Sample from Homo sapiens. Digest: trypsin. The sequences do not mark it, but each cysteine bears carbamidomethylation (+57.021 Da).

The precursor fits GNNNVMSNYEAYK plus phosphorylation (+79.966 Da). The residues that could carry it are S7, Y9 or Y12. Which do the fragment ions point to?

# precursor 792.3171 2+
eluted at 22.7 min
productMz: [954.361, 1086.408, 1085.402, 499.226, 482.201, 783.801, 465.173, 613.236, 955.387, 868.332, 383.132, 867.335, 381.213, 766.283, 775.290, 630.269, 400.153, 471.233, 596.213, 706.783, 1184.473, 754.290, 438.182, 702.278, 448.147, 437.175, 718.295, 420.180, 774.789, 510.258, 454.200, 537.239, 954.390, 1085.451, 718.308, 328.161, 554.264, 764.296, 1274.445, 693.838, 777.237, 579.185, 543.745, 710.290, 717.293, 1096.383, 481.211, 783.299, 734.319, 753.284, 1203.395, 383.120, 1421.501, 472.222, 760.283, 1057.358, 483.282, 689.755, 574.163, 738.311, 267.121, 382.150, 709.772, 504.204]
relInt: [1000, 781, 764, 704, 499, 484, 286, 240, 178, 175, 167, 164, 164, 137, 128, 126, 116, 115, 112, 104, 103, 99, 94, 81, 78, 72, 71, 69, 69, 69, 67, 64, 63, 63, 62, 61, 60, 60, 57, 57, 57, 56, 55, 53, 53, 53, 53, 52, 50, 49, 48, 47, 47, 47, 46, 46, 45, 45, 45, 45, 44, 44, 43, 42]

The modification resides on Y9; written in full, GNNNVMSNY(ph)EAYK. The fragment evidence, b7 at 717.293, y5 at 753.284 and y6 at 867.335, agrees with Y9 but not with S7. Checked against y3 at 381.213, y4 at 510.258 and b11 at 1274.445: Y9 fits, no fit for Y12.

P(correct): 99%
Explained peaks:
954.361 → y7
1086.408 → y8 iso1
1085.402 → y8
499.226 → b5
482.201 → b5-NH3
783.801 → prec-NH3++
613.236 → b6-NH3
868.332 → y6 iso1
383.132 → b4-NH3
867.335 → y6
381.213 → y3
630.269 → b6
400.153 → b4
471.233 → a5
706.783 → y11++
1184.473 → y9
510.258 → y4
328.161 → internal NNV
1274.445 → b11
717.293 → b7
481.211 → b5-H2O
783.299 → prec-H2O++
753.284 → y5
1203.395 → b10
1057.358 → b9-NH3
382.150 → b4-H2O